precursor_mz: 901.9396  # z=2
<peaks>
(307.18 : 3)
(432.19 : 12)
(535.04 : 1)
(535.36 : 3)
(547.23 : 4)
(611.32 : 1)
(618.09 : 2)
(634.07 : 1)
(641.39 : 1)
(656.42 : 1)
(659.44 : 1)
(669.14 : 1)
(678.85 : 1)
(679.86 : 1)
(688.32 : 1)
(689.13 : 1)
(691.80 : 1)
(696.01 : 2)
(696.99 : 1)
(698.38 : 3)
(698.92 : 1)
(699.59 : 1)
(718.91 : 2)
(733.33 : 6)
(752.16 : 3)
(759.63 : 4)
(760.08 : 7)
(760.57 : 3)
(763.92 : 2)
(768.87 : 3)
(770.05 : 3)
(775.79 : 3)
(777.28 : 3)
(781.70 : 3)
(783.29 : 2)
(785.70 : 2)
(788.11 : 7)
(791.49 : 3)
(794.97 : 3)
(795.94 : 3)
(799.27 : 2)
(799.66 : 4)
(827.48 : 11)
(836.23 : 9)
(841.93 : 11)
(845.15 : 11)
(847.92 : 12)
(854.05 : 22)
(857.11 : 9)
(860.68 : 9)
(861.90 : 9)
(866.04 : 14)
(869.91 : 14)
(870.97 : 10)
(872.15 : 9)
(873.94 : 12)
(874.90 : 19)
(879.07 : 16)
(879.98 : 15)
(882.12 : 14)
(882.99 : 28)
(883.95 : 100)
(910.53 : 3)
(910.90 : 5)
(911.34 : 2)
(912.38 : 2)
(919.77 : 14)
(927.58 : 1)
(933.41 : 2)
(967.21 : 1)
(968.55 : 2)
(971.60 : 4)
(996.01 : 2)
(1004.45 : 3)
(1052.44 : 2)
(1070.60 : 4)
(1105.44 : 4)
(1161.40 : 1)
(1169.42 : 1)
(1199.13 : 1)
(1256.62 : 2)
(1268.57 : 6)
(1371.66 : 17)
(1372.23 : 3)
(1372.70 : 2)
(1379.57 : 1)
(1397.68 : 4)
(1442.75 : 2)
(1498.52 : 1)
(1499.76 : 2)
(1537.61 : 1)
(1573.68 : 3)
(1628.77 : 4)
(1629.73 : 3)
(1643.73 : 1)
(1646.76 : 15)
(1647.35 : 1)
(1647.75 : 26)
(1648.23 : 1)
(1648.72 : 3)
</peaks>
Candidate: (tmtpro)-TEYTATVGEDAGER
Est. probability: 90%
Modifications: a TMTpro tag on the N-terminus | Molecular formula: C69[13C]7H120N18[15N]2O30 | Monoisotopic mass: 1801.8655 Da | Error: -0.5 ppm | Matched intensity: 14% | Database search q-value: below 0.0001 | Organism: Streptomyces formicae | Precursor neutral mass: 1801.865 Da | Residues the ladder does not order: G8-E9, G12-E13
Identified fragments:
432.19 y4+
535.36 b2+
547.23 y5+
698.38 b3+
733.33 y7+
799.27 b4+
933.41 y9+
971.60 b6+
1004.45 y10+
1052.44 b7-H2O+
1070.60 b7+
1105.44 y11+
1256.62 b9+
1268.57 y12+
1371.66 b10+
1397.68 y13+
1442.75 b11+
1628.77 b13+
1629.73 b13+ 13C

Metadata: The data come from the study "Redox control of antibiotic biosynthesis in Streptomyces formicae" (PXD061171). Sample organism: Streptomyces formicae. Conditions of this sample: material: whole-cell biomass; medium: SFM agar; time: 5 days growth. The proteins were cleaved with trypsin. The instrument was Orbitrap Eclipse, and the fragmentation method was CID. Fragment tolerance: 0.5 m/z.